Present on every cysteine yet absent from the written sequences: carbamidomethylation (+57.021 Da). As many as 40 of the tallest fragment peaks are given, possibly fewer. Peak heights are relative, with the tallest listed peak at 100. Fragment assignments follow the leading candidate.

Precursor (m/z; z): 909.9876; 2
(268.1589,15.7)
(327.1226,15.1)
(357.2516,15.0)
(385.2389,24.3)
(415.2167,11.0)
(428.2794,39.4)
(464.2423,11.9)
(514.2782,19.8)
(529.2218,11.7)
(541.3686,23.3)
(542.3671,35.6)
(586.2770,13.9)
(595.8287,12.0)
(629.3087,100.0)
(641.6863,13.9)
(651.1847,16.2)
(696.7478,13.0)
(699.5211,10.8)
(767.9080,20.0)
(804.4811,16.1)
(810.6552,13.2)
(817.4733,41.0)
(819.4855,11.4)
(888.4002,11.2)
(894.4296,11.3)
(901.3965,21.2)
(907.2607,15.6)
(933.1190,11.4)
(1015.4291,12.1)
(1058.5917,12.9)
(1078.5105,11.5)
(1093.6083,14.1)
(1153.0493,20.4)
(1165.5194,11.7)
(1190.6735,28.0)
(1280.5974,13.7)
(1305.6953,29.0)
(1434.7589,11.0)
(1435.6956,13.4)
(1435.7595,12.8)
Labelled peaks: {"b3-H2O": 268.16, "b4": 385.24, "y4": 428.28, "b5": 514.28, "y5": 541.37, "y10^2+": 595.83, "b6": 629.31, "y7": 817.47, "y9": 1093.61, "y10": 1190.67, "y11": 1305.70, "y12": 1434.76, "y12 isotope": 1435.76}
Hits:
1. LTAVEDPYLFELPALK (highly likely)
Theoretical neutral mass: 1817.9815 Da; Intensity explained: 48%; Cleavages seen: 7 of 15; Cleavage: one end was not made by the enzyme; Order not shown by the fragments: L1-V4, Y8-L9, F10-E11, P13-K16

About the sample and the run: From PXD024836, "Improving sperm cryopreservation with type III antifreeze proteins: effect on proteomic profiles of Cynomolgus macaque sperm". Sample details: organism: Macaca fascicularis; material: sperm. Digestion of the proteins employed trypsin. Acquisition was done on timsTOF Pro.